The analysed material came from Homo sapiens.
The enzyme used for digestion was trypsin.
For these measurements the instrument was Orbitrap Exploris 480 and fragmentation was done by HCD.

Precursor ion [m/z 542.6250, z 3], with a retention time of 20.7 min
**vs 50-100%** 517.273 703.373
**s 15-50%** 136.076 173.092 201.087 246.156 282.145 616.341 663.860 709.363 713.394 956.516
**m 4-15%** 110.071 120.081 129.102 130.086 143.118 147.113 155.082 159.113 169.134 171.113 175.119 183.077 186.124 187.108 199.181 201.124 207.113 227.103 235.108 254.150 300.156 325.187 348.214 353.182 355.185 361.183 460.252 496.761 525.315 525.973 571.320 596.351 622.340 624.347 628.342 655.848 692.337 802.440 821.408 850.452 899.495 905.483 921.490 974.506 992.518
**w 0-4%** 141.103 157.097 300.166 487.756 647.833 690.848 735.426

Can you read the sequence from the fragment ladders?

Neutral mass 1624.853 Da (precursor m/z 542.6250, 3+).

y fragments, read from the C-terminus, starting with one water and one proton (19.018):
y1 175.119: +156.101 = R
y2 246.156: +71.037 = A
y3 361.183: +115.027 = D
y4 460.252: +99.069 = V
y5 517.273: +57.021 = G
y6 616.341: +99.068 = V
y7 703.373: +87.032 = S
y8 802.440: +99.067 = V
y9 899.495: +97.055 = P
y10 956.516: +57.021 = G
From the last y ion to the intact peptide (MH+): 669.34 = a stretch of undetermined residues

b ladder, read from the N-terminal end, beginning with a proton (1.007):
b2 201.087: +200.080 = a gap that fits A + E (order open)
b3 300.156: +99.069 = V

Across the two ladders, b 300.156 to the complement of y 956.516: 370.20 = a stretch of undetermined residues

Partial sequence: <gap 200.080>V<gap 370.20>GPVSVGVDAR.

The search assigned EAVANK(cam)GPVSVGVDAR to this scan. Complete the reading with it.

The gap of 200.080 is EA, calculated 200.080.
The gap of 370.20 is ANK(cam), calculated 370.196.
The whole peptide comes to 1624.853 Da, against 1624.853 measured.

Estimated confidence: probable, 90%
Annotation: 517.273 y5; 703.373 y7; 246.156 y2; 663.860 y13(2+); 709.363 b7-H2O; 201.087 b2; 173.092 a2; 956.516 y10; 713.394 y14(2+); 282.145 b3-H2O; 616.341 y6; 254.150 internal GPV; 628.342 y12(2+); 129.102 internal VG-CO; 159.113 internal VS-CO; 802.440 y8; 175.119 y1; 899.495 y9; 460.252 y4; 361.183 y3; 183.077 b2-H2O; 155.082 internal GP; 187.108 internal VS; 571.320 y11(2+); 353.182 b4-H2O; 905.483 b9-H2O; 300.156 b3; 624.347 b13-H2O(2+); 143.118 internal AV-CO; 171.113 internal AV; 496.761 b10-H2O(2+); 992.518 b10-H2O; 355.185 b7-H2O(2+); 300.166 internal NK(cam); 157.097 internal VG